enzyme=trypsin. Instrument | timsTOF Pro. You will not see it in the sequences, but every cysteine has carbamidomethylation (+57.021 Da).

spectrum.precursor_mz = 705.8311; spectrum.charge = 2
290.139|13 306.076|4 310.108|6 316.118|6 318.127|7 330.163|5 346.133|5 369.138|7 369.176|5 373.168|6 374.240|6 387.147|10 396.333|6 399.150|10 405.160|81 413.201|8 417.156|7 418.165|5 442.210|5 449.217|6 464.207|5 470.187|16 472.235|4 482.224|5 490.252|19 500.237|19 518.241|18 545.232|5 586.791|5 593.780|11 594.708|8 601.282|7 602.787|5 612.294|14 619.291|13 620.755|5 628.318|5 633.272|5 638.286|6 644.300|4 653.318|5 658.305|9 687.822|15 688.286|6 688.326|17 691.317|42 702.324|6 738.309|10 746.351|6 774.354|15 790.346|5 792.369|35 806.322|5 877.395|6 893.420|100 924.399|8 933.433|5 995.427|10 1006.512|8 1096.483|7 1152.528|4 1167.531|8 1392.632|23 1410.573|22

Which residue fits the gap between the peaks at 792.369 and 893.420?
That is a gap of 101.051, so it matches threonine (T) (residue mass 101.048).

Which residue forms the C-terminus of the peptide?
Residue: lysine (K).

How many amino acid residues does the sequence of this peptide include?
13 residues in total.

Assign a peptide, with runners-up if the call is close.
STTDITTSDDLNK [very high, 99%]

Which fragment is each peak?
893.420 y_8
405.160 b_4
691.317 y_6
792.369 y_7
490.252 a_5
500.237 b_5-H2O
518.241 b_5
774.354 y_7-H2O
619.291 b_6
290.139 b_3
387.147 b_4-H2O
1006.512 y_9
318.127 int(TTD)
601.282 b_6-H2O
702.324 b_7-H2O
374.240 y_3
330.163 int(TDI)
602.787 y_11-H2O^2
653.318 y_12-H2O^2
472.235 y_4-NH3

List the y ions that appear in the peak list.
y3, y6, y7, y8 and y9.

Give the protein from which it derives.
General transcription and DNA repair factor IIH subunit TFB2 (TFB2, Q02939), residues 314 to 326.